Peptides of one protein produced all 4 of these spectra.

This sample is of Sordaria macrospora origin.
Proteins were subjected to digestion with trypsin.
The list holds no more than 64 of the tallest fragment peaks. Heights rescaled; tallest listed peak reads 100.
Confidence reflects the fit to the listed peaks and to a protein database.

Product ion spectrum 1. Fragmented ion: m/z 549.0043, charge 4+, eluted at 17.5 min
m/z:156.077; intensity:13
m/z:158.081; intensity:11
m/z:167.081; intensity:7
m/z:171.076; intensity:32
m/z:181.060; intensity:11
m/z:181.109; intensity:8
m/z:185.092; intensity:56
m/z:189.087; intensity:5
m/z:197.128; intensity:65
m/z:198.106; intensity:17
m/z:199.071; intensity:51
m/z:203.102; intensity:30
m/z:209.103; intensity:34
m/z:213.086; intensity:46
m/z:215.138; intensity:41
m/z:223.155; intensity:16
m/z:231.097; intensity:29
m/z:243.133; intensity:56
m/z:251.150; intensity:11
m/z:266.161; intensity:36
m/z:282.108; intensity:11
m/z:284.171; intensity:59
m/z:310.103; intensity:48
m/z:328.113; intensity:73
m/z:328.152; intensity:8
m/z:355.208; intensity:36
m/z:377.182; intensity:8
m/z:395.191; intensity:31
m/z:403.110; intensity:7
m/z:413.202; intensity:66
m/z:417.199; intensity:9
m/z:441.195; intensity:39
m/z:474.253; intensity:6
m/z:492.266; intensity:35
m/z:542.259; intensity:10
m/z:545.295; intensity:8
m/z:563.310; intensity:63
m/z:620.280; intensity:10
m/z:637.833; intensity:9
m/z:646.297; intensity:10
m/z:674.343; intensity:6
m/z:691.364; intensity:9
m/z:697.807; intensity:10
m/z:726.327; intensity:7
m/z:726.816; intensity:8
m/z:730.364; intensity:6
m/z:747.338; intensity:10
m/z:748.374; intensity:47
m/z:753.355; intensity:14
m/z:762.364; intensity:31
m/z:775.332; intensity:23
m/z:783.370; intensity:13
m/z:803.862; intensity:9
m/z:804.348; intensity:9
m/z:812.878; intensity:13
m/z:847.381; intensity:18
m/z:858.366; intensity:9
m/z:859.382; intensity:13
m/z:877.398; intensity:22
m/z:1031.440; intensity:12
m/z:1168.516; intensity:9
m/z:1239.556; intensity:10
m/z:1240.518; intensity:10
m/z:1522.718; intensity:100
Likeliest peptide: [Gln->pyro-Glu]-QSEIETPDRYNEGQAHAHK [99%]
Annotation:
mz,ion
171.076,a2
181.060,b2-H2O
181.109,int. AH-CO
185.092,int. PD-CO
199.071,b2
203.102,int. ET-CO
209.103,int. AH
213.086,int. PD
215.138,int. EI-CO
231.097,int. ET
243.133,int. EI
266.161,y2-H2O
284.171,y2
310.103,b3-H2O
328.113,b3
328.152,int. ETP
355.208,y3
413.202,a4
417.199,int. AHAH
441.195,b4
474.253,y4-H2O
492.266,y4
563.310,y5
646.297,int. PDRYN
674.343,y6-NH3
691.364,y6
748.374,y7
753.355,y13-NH3^2+
775.332,int. PDRYNE
803.862,y14-NH3^2+
1522.718,y13

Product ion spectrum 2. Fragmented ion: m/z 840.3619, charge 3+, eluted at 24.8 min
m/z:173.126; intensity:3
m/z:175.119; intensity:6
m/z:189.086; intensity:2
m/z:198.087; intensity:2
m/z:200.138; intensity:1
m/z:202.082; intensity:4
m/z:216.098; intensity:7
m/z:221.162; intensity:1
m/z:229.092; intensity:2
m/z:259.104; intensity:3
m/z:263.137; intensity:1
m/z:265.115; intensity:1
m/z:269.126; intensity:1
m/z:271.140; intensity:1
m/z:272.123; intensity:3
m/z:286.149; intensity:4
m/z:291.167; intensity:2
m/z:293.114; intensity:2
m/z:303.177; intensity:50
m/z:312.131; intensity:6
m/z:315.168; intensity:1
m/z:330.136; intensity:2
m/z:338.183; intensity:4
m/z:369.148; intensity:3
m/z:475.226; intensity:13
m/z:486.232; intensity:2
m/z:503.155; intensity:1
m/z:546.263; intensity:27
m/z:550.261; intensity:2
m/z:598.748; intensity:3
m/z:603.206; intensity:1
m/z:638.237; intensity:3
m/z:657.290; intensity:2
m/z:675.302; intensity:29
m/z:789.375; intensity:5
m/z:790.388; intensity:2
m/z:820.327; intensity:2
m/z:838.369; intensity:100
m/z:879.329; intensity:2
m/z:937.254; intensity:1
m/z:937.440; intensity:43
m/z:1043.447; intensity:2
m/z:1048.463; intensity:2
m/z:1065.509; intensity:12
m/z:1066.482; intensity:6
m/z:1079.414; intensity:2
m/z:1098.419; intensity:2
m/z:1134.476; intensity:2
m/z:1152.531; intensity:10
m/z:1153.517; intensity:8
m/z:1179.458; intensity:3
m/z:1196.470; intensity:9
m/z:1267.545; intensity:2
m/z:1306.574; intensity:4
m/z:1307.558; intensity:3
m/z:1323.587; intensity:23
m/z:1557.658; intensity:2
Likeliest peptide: TSTSNM[Oxidation]SGNSNVGNSQVYEAGDQR [99%]
Annotation:
mz,ion
175.119,y1
189.086,b2
198.087,int. SQ-H2O
202.082,int. SN
216.098,int. SQ
259.104,int. SGN
263.137,int. VY
271.140,int. NVG
272.123,b3-H2O
286.149,y2-NH3
293.114,int. YE
303.177,y2
315.168,int. SQV
475.226,y4
546.263,y5
638.237,b6
657.290,y6-H2O
675.302,y6
838.369,y7
879.329,b9-NH3
937.440,y8
1048.463,y9-NH3
1065.509,y9
1079.414,b11-H2O
1152.531,y10
1179.458,b12-NH3
1196.470,b12
1306.574,y12-NH3
1323.587,y12

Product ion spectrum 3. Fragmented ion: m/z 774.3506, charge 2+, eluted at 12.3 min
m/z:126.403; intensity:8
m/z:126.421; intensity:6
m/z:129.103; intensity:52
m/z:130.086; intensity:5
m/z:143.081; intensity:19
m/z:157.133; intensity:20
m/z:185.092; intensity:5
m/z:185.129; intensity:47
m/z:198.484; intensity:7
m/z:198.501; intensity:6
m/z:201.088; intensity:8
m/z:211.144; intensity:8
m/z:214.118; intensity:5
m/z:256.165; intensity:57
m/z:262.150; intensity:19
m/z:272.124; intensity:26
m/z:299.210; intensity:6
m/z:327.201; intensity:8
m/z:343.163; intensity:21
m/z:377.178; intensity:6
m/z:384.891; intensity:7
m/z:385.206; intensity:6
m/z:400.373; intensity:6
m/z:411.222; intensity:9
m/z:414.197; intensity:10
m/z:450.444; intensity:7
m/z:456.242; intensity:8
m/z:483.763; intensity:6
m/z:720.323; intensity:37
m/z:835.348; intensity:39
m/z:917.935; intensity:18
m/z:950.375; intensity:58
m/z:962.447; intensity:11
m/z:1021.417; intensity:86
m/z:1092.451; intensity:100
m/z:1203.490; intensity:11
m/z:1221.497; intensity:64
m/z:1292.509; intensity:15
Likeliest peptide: LAAAEAADDSQQDSR [99%]
Annotation:
mz,ion
143.081,int. AA
157.133,a2
185.129,b2
201.088,int. AE
214.118,int. AAA
256.165,b3
262.150,y2
272.124,int. AAE
327.201,b4
343.163,int. AAAE
377.178,y3
456.242,b5
720.323,y6
835.348,y7
950.375,y8
1021.417,y9
1092.451,y10
1203.490,y11-H2O
1221.497,y11

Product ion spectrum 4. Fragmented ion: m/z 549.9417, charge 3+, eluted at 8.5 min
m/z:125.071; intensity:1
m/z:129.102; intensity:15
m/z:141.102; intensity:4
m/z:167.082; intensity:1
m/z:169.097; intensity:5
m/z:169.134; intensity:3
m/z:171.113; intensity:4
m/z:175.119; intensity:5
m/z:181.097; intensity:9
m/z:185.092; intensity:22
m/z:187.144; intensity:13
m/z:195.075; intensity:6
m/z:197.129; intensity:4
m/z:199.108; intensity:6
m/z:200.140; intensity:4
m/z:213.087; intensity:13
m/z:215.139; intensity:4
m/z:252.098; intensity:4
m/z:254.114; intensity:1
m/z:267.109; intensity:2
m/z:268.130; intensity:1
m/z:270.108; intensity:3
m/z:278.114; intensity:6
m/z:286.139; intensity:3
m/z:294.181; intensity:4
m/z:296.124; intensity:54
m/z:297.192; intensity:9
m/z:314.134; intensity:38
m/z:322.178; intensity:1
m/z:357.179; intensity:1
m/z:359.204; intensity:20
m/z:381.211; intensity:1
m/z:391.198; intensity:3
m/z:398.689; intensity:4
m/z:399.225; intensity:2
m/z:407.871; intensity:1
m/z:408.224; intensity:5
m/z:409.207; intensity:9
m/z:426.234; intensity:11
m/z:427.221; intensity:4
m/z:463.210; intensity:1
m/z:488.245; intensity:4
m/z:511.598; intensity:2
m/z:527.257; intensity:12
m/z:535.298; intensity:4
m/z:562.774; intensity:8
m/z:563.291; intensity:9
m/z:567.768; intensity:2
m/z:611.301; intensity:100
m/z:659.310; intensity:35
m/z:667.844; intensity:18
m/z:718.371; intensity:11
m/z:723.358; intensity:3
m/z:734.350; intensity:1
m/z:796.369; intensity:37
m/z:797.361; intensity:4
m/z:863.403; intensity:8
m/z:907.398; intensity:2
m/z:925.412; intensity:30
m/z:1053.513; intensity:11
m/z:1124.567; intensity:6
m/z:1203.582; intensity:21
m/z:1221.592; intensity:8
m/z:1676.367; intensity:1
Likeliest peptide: DPTLPAKEHGNEPSR [99%]
Annotation:
mz,ion
141.102,int. PA-CO
169.097,int. PA
171.113,int. PT-CO
175.119,y1
181.097,int. PT-H2O
185.092,a2
187.144,int. TL-CO
195.075,b2-H2O
197.129,int. TL-H2O
199.108,int. PT
200.140,int. AK
213.087,b2
215.139,int. TL
267.109,int. EH
286.139,a3
296.124,b3-H2O
297.192,int. PAK
314.134,b3
359.204,y3
398.689,y7^2+
399.225,a4
409.207,b4-H2O
426.234,int. PAKE
427.221,b4
463.210,y8^2+
488.245,y4
511.598,y14^3+
527.257,y9^2+
562.774,y10^2+
563.291,int. PAKEH
611.301,y11^2+
659.310,y6
667.844,y12^2+
718.371,y13^2+
796.369,y7
907.398,y8-H2O
925.412,y8
1053.513,y9
1203.582,y11-H2O
1221.592,y11

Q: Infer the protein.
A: Uncharacterized protein (SMACR_05766, A0A8S8ZQQ4).

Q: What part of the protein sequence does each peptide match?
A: TSTSNMSGNSNVGNSQVYEAGDQR (23-46), QSEIETPDRYNEGQAHAHK (50-68), LAAAEAADDSQQDSR (82-96), DPTLPAKEHGNEPSR (104-118).

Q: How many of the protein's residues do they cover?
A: Residue count: 73 covered of 146 total (50%).